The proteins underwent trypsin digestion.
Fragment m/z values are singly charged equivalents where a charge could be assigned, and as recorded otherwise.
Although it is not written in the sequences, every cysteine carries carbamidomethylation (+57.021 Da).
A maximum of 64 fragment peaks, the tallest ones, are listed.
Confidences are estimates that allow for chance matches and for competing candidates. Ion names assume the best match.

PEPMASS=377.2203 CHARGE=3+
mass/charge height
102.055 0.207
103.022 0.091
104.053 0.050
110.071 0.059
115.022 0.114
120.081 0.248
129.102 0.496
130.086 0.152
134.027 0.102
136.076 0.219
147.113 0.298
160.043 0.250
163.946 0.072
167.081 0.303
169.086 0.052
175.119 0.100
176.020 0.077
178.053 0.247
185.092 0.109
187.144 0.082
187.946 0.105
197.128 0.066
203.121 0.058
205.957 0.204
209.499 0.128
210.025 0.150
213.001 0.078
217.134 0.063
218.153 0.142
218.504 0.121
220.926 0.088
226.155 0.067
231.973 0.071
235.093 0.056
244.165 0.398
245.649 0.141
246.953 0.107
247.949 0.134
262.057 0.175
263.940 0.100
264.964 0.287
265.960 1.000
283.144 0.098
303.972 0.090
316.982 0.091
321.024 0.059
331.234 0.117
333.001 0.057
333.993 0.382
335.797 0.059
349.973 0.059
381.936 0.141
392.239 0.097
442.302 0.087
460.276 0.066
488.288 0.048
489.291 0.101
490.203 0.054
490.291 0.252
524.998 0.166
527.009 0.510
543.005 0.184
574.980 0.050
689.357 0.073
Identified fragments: 147.113 -> y1 | 218.153 -> y2 | 331.234 -> y3 | 460.276 -> y4 | 129.102 -> y1-H2O | 130.086 -> y1-NH3 | 102.055 -> imm(E)
Call: LKALDEELAK (prob. 90%)
Mods: none | Formula: C50H88N12O17 | Calculated mass: 1128.6390 Da | Explained intensity: 15% | Bond coverage: 4 of 9 | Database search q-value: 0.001 | Precursor neutral mass: 1128.639 Da | Order not shown by the fragments: L1-E6